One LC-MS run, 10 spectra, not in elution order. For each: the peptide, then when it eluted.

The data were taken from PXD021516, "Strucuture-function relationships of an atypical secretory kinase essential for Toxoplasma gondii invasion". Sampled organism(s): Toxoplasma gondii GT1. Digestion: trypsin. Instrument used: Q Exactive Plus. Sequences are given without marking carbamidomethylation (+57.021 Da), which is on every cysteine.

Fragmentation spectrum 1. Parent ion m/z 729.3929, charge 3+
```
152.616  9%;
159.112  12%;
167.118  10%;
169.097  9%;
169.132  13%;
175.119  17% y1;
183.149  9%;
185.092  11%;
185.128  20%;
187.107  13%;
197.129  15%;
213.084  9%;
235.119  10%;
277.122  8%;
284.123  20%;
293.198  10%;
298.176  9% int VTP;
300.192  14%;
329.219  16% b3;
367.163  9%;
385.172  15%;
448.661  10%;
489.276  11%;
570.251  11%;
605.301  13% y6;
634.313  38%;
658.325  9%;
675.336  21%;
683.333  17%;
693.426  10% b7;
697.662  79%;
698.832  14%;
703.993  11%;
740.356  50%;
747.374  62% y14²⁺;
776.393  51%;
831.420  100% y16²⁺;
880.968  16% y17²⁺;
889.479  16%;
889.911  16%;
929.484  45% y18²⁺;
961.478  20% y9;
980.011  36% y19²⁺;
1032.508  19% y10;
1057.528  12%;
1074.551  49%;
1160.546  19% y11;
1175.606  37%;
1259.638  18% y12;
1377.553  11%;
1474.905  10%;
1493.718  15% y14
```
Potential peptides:
1. KVTPVPAPHVQANLETQGGSR: firm
RT (min): 30.6

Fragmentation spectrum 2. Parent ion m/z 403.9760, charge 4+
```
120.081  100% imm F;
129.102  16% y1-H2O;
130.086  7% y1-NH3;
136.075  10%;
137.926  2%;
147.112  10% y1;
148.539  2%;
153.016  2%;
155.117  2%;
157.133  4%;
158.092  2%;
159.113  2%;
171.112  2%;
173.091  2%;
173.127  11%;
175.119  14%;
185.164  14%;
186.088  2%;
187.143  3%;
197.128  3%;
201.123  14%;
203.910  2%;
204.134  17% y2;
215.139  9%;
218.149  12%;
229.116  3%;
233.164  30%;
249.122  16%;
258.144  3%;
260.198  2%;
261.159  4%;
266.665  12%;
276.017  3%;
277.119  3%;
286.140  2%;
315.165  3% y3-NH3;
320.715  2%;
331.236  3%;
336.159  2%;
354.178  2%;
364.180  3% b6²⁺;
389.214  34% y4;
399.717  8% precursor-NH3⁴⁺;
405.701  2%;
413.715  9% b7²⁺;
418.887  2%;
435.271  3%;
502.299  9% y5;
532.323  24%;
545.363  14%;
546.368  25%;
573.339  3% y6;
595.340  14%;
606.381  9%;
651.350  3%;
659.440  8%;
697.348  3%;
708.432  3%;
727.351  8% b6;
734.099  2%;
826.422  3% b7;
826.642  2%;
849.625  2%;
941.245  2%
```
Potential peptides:
1. KDHFQAVITAIGQGK: firm
RT (min): 39.9

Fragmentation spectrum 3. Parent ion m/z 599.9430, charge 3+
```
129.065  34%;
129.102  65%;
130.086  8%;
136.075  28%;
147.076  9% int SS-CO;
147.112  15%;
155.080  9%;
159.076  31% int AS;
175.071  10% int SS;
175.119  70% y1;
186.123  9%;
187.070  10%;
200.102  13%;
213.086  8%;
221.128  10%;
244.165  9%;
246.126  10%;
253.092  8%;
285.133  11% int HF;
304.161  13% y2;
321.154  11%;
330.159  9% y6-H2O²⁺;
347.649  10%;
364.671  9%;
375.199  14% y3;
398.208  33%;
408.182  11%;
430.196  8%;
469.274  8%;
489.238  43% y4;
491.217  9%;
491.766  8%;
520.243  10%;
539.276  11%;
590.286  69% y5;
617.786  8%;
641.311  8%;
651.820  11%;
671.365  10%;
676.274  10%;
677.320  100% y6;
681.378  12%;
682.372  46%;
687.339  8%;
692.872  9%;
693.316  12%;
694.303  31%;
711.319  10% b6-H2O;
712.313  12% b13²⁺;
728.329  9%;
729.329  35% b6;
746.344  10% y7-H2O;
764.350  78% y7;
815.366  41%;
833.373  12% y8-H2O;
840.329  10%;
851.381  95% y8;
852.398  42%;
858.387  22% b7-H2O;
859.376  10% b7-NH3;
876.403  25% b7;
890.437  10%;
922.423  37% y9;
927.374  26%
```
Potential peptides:
1. QNHFTTFASSSTNAER: firm
RT (min): 28.0

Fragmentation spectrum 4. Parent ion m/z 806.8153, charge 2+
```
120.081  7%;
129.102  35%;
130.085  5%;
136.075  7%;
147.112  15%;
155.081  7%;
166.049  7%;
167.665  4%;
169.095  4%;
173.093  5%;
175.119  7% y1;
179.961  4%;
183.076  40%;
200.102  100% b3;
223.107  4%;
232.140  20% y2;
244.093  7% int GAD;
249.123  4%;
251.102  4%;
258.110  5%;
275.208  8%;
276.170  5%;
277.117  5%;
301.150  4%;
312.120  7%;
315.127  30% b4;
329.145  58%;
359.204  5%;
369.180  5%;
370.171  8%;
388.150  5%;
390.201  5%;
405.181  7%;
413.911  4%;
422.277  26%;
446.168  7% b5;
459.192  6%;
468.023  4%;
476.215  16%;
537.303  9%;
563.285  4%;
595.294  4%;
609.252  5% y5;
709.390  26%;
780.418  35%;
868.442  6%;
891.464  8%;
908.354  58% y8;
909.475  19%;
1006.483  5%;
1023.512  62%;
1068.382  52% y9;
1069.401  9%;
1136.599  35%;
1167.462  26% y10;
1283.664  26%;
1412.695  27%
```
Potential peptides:
1. AGADMVCPSDMMDGR: firm
RT (min): 38.2

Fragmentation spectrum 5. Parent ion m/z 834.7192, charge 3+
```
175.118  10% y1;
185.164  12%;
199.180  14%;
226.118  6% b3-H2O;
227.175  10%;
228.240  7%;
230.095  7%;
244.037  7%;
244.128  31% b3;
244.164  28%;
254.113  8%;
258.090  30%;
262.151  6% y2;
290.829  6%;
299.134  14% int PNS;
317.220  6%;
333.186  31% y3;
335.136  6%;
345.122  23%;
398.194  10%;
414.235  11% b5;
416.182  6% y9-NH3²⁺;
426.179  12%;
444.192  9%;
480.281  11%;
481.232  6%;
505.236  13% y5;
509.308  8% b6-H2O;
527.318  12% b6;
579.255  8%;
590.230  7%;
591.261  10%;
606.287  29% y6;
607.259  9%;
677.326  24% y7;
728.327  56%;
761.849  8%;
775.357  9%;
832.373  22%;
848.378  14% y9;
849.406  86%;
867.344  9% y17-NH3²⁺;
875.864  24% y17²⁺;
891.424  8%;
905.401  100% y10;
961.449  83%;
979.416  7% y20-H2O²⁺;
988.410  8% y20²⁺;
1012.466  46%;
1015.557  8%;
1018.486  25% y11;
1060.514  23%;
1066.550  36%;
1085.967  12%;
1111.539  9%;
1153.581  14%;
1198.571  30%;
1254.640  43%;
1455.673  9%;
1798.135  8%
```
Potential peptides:
1. SGVLGLGPAPNSNCCLGGNATGDASR: firm
RT (min): 40.0

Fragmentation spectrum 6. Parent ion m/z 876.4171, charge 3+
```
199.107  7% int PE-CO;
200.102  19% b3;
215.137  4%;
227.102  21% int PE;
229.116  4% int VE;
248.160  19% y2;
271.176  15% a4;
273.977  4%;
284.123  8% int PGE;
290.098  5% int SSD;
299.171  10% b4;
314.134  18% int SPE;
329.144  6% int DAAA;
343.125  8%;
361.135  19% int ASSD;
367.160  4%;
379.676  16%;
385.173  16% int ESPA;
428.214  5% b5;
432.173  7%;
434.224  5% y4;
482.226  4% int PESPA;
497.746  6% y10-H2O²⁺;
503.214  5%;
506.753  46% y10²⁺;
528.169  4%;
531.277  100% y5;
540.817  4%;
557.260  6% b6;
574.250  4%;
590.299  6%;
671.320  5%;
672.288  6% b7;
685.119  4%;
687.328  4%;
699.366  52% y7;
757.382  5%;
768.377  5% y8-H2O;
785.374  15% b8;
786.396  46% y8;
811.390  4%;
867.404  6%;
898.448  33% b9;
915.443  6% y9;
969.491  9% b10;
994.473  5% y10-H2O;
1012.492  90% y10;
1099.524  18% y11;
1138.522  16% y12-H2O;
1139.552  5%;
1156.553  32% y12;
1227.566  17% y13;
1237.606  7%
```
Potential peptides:
1. AGAVEEDLLASSDAAAGSPESPAPGETK: firm
RT (min): 40.7

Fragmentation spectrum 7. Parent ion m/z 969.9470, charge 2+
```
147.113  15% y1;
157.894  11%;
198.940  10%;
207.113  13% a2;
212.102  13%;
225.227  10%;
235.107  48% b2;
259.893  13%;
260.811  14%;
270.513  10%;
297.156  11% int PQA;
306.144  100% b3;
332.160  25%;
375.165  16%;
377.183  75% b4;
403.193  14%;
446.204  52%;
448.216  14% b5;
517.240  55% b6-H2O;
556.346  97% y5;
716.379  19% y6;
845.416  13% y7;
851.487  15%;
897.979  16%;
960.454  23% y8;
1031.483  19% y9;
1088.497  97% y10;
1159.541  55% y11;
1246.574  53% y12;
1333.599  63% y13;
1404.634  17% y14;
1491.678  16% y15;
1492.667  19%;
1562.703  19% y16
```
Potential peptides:
1. AYAAASASSAGADECPQALK: firm
RT (min): 29.3

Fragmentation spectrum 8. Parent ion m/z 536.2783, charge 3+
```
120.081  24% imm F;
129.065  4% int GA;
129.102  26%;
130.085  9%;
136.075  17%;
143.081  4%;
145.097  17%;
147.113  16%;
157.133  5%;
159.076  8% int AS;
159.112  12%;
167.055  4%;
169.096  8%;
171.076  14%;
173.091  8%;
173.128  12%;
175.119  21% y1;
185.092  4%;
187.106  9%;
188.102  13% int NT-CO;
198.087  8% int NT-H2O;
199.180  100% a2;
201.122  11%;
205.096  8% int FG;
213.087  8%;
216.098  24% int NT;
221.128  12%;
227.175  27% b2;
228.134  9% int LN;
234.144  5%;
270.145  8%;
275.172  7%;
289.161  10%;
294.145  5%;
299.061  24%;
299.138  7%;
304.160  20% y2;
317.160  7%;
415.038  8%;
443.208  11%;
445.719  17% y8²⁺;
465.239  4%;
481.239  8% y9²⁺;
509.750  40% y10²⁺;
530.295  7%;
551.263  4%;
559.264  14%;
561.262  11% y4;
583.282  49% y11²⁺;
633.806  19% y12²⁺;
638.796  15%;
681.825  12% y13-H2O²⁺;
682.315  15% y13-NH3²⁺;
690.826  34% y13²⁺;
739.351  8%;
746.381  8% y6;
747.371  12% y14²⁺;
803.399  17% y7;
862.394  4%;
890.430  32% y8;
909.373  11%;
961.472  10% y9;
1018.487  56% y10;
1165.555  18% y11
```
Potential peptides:
1. LLNTFGASGGKQEER: firm
RT (min): 27.0

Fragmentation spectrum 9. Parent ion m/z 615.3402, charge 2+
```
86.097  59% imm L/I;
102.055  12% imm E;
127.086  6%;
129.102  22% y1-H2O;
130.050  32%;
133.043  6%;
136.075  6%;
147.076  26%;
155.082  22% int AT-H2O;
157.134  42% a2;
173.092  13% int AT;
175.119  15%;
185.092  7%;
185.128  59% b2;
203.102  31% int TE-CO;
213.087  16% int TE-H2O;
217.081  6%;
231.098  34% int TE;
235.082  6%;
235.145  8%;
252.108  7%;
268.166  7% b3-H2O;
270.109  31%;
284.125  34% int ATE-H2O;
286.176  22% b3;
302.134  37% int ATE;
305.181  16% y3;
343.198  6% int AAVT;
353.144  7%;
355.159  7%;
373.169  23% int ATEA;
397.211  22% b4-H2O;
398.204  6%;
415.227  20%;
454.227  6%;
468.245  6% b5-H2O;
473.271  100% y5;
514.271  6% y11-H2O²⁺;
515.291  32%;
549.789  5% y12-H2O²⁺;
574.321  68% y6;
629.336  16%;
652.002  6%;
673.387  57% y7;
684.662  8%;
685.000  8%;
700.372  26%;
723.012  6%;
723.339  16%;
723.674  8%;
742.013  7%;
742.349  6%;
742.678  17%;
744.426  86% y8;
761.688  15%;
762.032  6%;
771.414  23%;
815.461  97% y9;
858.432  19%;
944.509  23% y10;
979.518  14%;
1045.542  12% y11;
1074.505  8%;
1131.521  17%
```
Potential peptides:
1. LATEAAVTPASAK: firm
RT (min): 24.7

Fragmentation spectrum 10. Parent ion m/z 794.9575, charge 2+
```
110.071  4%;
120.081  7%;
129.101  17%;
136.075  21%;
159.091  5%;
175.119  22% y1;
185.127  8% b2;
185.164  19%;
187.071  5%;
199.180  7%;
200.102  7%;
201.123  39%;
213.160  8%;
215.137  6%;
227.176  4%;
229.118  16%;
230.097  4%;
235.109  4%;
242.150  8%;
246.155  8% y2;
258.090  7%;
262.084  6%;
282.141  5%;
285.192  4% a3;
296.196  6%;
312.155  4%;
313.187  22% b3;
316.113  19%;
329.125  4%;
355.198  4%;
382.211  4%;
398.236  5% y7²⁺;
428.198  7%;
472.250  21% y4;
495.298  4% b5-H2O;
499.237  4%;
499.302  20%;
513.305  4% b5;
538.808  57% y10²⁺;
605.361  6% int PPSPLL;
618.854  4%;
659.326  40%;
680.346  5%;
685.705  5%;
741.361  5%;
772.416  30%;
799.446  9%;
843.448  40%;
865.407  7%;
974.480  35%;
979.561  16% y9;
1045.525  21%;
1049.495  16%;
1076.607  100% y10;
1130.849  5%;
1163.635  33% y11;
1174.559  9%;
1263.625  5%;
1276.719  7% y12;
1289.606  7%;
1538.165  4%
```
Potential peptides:
1. LAQLSPPSPLLPEAR: firm
Likely co-fragmented peptide: DIADEAMAICPQVR/2 at m/z 794.88, with b2 229.118, y5 659.326, y6 772.416, y7 843.448, y9 1045.525
RT (min): 44.6